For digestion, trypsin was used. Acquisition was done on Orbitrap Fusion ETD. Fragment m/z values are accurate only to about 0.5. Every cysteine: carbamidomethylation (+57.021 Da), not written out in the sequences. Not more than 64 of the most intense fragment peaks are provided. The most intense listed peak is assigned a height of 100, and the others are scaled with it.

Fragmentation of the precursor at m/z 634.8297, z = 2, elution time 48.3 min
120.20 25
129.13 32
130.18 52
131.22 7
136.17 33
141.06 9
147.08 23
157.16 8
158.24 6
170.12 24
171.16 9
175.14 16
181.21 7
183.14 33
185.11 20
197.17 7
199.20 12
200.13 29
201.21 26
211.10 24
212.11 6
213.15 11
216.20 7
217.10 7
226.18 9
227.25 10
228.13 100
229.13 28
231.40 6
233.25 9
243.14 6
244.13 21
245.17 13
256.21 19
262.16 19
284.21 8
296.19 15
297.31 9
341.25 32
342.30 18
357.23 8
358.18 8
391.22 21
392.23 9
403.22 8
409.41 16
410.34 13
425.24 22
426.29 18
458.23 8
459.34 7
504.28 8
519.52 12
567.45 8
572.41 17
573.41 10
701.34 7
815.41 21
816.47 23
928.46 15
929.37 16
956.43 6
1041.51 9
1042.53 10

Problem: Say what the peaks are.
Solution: y1 +K 147.08, y2 +D 262.16, y3 +Y 425.24, y4 +F 572.41, y5 +E 701.34, y6 +N 815.41, y7 +I 928.46, y8 +L 1041.51, b2 +LN 228.13, b3 +L 341.25, y1-H2O 129.13, y1-NH3 130.18, y2-H2O 244.13, b2-NH3 211.10, a2 200.13, a7 816.47, imm F 120.20, imm Y 136.17

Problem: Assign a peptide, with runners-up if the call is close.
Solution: LNLINEFYDK (prob. 99%)

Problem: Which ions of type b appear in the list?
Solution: b2 and b3.

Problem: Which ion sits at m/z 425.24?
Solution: What appears at m/z 425.24 is y3, namely the last 3 residues (YDK), charge 1+.